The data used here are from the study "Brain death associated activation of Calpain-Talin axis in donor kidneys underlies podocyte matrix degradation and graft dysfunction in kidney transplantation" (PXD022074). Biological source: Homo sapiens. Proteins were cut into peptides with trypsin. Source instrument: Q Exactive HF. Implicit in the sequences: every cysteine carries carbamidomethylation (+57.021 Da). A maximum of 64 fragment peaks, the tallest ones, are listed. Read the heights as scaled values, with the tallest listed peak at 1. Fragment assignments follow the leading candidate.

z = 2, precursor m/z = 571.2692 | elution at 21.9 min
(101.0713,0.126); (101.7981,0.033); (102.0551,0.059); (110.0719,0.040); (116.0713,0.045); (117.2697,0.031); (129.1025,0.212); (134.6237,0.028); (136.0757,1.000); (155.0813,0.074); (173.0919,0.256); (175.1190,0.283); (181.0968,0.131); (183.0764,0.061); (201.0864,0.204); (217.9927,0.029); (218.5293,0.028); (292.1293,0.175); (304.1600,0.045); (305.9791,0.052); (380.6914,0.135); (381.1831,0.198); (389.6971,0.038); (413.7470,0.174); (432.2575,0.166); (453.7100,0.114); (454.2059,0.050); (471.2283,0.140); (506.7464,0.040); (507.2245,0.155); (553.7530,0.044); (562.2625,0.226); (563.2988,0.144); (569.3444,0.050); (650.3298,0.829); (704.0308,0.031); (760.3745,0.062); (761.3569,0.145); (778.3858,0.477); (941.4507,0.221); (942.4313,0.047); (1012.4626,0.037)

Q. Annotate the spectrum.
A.
175.1190: y_1
304.1600: y_2
432.2575: y_3
563.2988: y_4
650.3298: y_5
778.3858: y_6
389.6971: y_6^2
941.4507: y_7
471.2283: y_7^2
506.7464: y_8^2
201.0864: b_2
760.3745: y_6-H2O
761.3569: y_6-NH3
380.6914: y_6-H2O^2
381.1831: y_6-NH3^2
183.0764: b_2-H2O
102.0551: a_1
173.0919: a_2
562.2625: parent-H2O^2
292.1293: internal YQ
101.0713: imm(Q)
136.0757: imm(Y)

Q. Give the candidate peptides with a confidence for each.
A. EAYQSMKER
Estimated probability: 99%

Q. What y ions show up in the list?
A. y1, y2, y3, y4, y5, y6, y7 and y8.

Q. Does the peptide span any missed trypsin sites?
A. The peptide has 1, after K7.

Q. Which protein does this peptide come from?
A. Dehydrogenase/reductase SDR family member 11 (DHRS11, Q6UWP2), residues 131 to 139.

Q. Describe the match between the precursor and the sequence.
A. Calculated m/z: 571.2690; error: +0.4 ppm.